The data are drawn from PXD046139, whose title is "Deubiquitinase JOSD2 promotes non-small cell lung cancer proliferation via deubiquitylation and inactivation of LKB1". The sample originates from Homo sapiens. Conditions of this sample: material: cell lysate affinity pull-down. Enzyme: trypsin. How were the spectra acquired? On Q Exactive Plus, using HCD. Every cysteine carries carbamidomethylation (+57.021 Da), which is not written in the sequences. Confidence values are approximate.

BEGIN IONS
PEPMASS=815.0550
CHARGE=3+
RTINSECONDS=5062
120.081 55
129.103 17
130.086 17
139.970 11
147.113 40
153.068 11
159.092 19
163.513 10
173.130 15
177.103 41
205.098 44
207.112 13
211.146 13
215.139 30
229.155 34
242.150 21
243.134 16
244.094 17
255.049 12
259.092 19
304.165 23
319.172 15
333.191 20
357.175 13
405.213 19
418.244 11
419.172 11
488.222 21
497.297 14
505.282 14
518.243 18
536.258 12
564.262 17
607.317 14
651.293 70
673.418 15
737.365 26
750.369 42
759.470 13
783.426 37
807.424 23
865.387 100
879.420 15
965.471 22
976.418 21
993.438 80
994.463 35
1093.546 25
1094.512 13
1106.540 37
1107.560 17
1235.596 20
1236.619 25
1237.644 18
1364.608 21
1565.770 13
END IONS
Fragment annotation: 120.08 [F immonium]; 129.10 [y1-H2O]; 130.09 [y1-NH3]; 147.11 [y1]; 159.09 [W immonium]; 177.10 [a2]; 205.10 [b2]; 215.14 [int. TL]; 242.15 [int. IQ]; 243.13 [int. LE]; 244.09 [int. QD]; 259.09 [int. EE]; 304.17 [b3]; 333.19 [y2]; 357.18 [int. IQD]; 405.21 [b4]; 488.22 [y8-H2O++]; 518.24 [b5-H2O]; 536.26 [b5]; 564.26 [y4]; 651.29 [y5]; 750.37 [y6]; 865.39 [y7]; 879.42 [b8]; 976.42 [y8-NH3]; 993.44 [y8]; 1106.54 [y9]; 1235.60 [y10]; 1364.61 [y11]
Candidate: GFVTMTLESLEEIQDVSCAWK, secure, 99%
Formula: C107H167N25O36S2
Calculated mass: 2442.1447 Da
Mass error: -0.6 ppm
Matched intensity: 65%
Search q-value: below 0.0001
Source protein: ATP-dependent RNA helicase DDX50 (DDX50, Q9BQ39)
Organism: Homo sapiens
Measured neutral mass: 2442.143 Da